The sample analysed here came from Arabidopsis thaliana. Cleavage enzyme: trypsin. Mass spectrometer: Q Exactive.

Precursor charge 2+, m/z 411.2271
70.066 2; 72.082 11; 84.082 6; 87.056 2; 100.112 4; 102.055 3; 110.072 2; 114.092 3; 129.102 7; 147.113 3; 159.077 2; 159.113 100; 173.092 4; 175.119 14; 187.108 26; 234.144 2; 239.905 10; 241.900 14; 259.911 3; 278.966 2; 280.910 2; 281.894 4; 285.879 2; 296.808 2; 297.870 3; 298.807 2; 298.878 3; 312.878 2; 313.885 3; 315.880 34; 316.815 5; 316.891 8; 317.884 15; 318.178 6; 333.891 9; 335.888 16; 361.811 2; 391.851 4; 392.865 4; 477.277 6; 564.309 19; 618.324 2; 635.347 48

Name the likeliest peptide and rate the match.
SVASSSKR
Reliability: firm
Other possibilities: none close

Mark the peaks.
175.119 is y1 | 477.277 is y4 | 564.309 is y5 | 635.347 is y6 | 318.178 is y6²⁺ | 187.108 is b2 | 618.324 is y6-NH3 | 159.113 is a2 | 159.077 is int AS | 72.082 is immonium V | 84.082 is immonium K-NH3

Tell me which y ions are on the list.
y1, y4, y5 and y6.

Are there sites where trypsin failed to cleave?
Total missed: 1 (after K7).